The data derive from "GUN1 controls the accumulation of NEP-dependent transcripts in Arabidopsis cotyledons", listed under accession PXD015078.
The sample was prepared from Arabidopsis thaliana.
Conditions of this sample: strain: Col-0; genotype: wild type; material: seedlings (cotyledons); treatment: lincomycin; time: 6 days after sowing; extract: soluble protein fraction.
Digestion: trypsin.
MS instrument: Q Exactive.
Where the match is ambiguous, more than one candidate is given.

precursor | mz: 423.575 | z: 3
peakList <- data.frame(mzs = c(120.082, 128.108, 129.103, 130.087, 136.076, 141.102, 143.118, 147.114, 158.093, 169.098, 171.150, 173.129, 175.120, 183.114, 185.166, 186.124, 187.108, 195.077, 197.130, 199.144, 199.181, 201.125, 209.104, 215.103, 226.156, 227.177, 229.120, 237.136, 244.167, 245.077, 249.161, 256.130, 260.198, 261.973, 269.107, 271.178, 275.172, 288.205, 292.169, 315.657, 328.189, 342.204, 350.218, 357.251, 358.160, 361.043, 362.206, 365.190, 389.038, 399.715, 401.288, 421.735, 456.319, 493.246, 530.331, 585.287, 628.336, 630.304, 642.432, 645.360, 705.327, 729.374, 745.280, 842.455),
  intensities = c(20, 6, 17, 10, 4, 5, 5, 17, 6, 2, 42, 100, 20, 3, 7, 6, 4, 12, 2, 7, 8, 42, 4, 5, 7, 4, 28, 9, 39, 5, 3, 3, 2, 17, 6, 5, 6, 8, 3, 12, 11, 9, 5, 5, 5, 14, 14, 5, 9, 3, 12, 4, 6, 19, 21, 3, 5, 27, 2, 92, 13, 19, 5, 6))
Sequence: VVDLIVHMSK[+57.0215]A (75%)
Precursor neutral mass: 1267.703 Da
Identified fragments: 171.15 is a2, 630.30 is y5, 493.25 is y4, 729.37 is y6, 362.21 is y3, 315.66 is y5^2, 199.14 is b2, 842.46 is y7, 275.17 is y2, 365.19 is y6^2, 421.74 is y7^2